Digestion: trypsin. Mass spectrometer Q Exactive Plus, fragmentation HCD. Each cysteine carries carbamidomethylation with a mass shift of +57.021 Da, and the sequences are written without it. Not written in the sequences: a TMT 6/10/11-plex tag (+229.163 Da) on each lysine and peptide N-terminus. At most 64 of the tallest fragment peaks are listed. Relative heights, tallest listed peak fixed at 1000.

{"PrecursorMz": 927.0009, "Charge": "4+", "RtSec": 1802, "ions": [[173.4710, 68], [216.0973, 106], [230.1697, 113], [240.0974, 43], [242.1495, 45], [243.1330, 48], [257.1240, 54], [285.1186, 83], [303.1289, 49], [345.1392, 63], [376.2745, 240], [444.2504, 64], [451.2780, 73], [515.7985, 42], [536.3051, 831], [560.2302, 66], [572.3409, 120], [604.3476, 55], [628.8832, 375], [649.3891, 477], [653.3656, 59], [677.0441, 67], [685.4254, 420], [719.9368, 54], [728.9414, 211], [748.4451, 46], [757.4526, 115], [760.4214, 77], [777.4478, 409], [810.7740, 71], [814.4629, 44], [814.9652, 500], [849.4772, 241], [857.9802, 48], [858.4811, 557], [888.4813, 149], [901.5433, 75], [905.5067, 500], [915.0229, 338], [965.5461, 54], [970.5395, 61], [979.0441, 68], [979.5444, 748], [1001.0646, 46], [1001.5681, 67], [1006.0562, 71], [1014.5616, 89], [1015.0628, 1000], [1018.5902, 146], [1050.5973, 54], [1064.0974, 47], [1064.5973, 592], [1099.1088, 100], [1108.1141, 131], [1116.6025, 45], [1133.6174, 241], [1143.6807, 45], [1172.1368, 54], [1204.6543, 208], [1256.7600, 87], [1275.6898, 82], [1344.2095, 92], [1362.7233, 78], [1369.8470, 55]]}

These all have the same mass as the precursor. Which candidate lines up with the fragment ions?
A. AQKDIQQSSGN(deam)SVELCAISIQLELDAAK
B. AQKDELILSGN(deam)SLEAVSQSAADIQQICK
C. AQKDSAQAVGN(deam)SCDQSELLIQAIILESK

It's B: AQKDELILSGN(deam)SLEAVSQSAADIQQICK.

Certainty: 0.98
What each peak is: 376.2745 is y1 | 536.3051 is y2 | 649.3891 is y3 | 777.4478 is y4 | 905.5067 is y5 | 1018.5902 is y6 | 1133.6174 is y7 | 1204.6543 is y8 | 1275.6898 is y9 | 1362.7233 is y10 | 901.5433 is b4 | 451.2780 is b4^2 | 515.7985 is b5^2 | 1143.6807 is b6 | 572.3409 is b6^2 | 1256.7600 is b7 | 628.8832 is b7^2 | 1369.8470 is b8 | 685.4254 is b8^2 | 728.9414 is b9^2 | 757.4526 is b10^2 | 814.9652 is b11^2 | 858.4811 is b12^2 | 915.0229 is b13^2 | 979.5444 is b14^2 | 1015.0628 is b15^2 | 1064.5973 is b16^2 | 1108.1141 is b17^2 | 1172.1368 is b18^2 | 1344.2095 is b22^2 | 760.4214 is y4-NH3 | 888.4813 is y5-NH3 | 1001.5681 is y6-NH3 | 719.9368 is b9-H2O^2 | 748.4451 is b10-H2O^2 | 849.4772 is b12-H2O^2 | 970.5395 is b14-H2O^2 | 1006.0562 is b15-H2O^2 | 1099.1088 is b17-H2O^2 | 216.0973 is SQ internal | 242.1495 is IQ internal | 243.1330 is EL internal | 257.1240 is QQ internal | 285.1186 is SQS-H2O internal | 303.1289 is SQS internal | 345.1392 is SAAD internal | 230.1697 is cleaved tag